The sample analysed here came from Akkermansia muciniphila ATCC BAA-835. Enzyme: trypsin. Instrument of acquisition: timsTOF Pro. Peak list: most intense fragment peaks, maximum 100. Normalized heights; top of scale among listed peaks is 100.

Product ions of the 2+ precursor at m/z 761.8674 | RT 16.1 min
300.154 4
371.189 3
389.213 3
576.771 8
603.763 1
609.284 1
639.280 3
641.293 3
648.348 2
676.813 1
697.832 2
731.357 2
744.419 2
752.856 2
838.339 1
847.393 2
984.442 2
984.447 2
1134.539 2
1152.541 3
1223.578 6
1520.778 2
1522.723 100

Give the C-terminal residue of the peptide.
That is lysine (K).

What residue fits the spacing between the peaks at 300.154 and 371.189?
The spacing comes out at 71.035. That corresponds to alanine (A), residue mass 71.037.

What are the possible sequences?
GLEAPAHWDDNAVK
How sure: very high
Also possible: none in contention

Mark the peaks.
847.393 = y7, 984.447 = y8, 1152.541 = y10, 576.771 = y10++, 1223.578 = y11, 676.813 = y12++, 300.154 = b3, 371.189 = b4, 603.763 = b11++, 639.280 = b12++, 1134.539 = y10-H2O, 752.856 = precursor-H2O++, 1522.723 = precursor